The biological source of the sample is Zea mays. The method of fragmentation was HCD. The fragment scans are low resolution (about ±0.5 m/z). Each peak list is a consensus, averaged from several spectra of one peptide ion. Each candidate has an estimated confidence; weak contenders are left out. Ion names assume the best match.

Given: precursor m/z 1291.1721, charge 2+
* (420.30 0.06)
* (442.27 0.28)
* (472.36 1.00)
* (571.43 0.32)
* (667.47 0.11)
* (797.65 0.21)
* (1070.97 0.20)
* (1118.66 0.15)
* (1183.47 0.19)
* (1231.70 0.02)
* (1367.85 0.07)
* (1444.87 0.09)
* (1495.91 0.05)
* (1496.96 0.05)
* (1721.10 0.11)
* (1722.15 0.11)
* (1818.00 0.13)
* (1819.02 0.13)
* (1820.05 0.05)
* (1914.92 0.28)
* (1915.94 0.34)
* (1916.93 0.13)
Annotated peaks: 472.36 = y4; 571.43 = y5 +V; 797.65 = y7 +LI; 1367.85 = y12; 1495.91 = y13 +Q; 1721.10 = y15 +PQ; 1818.00 = y16 +P; 1914.92 = y17 +P; 1070.97 = y19 2+ +PQ; 1183.47 = y21 2+ +PQ; 442.27 = b4; 1231.70 = y22-H2O 2+; 667.47 = b6 or y6-NH3; 1496.96 = y13 isotope; 1722.15 = y15 isotope; 1819.02 = y16 isotope; 1915.94 = y17 isotope
Possible identities:
1. TDPQPQPPPQQQQQADLIVPISR (90%)
Formula: C112H181N33O37
Calculated mass: 2580.3296 Da
Bonds covered: 10 of 22